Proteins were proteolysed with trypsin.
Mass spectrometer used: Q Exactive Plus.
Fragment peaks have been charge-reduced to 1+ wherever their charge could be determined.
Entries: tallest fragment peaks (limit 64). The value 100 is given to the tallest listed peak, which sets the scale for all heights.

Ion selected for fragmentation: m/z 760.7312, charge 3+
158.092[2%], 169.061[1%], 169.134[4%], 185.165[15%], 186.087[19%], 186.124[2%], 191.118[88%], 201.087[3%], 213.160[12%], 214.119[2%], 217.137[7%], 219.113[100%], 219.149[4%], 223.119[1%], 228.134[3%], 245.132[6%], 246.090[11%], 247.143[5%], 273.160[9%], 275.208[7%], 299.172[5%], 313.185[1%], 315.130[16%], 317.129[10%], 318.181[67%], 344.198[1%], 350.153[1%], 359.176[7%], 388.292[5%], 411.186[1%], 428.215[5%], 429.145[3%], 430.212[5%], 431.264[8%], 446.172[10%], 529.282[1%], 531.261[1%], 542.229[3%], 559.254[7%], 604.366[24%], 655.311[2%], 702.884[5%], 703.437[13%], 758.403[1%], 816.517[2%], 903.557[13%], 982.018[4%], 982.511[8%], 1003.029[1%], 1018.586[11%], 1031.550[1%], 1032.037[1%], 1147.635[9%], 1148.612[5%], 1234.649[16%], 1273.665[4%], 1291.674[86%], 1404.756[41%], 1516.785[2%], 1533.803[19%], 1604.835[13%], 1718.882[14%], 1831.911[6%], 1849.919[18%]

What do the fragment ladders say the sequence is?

From precursor m/z 760.7312 and charge 3+, the neutral mass comes to 2279.172 Da.

y series from the C-terminal end, starting value H2O + H+ (19.018):
y2 275.208: +256.190 = a mass that would fit K + K
y3 388.292: +113.084 = L/I
y5 604.366: +216.074 = perhaps D + T, or E + S (order unknown)
y6 703.437: +99.071 = V
y7 816.517: +113.080 = L/I
y8 903.557: +87.040 = S
y9 1018.586: +115.029 = D
y11 1234.649: +216.063 = perhaps D + T, or E + S (order unknown)
y12 1291.674: +57.025 = G
y13 1404.756: +113.082 = L/I
y14 1533.803: +129.047 = E
y15 1604.835: +71.032 = A
y16 1718.882: +114.047 = N
y17 1849.919: +131.037 = M
MH+ minus the last y ion: 430.26 = unidentified residues

Reading from the N-terminal end, the b series starts at a proton (1.007):
b2 219.113: +218.106 = perhaps A + F (order unknown)
b3 318.181: +99.068 = V
b4 431.264: +113.083 = L/I

These singly charged ions give only part of the sequence: <gap 218.106>VLMNAELG<gap 216.063>DSLV<gap 216.074>L<gap 256.190>. L stands for leucine or isoleucine, which have the same mass.

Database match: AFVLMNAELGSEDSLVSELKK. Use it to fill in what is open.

The gap of 218.106 is AF, calculated 218.106.
The gap of 216.063 is SE, calculated 216.075.
The gap of 216.074 is SE, calculated 216.075.
The gap of 256.190 is KK, calculated 256.190.
Its calculated mass is 2279.172 Da, and the precursor gives 2279.172.

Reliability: 99%
Annotated peaks: 158.092 int(NA-CO) | 185.165 int(VL-CO) | 186.087 int(NA) | 191.118 a2 | 201.087 int(AE) | 213.160 int(VL) | 217.137 int(LM-CO) | 219.113 b2 | 219.149 int(FV-CO) | 245.132 int(LM) | 246.090 int(MN) | 247.143 int(FV) | 275.208 y2 | 315.130 int(NAE) | 317.129 int(MNA) | 318.181 b3 | 344.198 int(VLM) | 359.176 int(LMN) | 388.292 y3 | 428.215 int(NAEL) | 430.212 int(LMNA) | 431.264 b4 | 446.172 int(MNAE) | 604.366 y5 | 702.884 y13 2+ | 703.437 y6 | 758.403 y14-H2O 2+ | 816.517 y7 | 903.557 y8 | 1018.586 y9 | 1031.550 y19 2+ | 1234.649 y11 | 1273.665 y12-H2O | 1291.674 y12 | 1404.756 y13 | 1516.785 y14-NH3 | 1533.803 y14 | 1604.835 y15 | 1718.882 y16 | 1831.911 y17-H2O | 1849.919 y17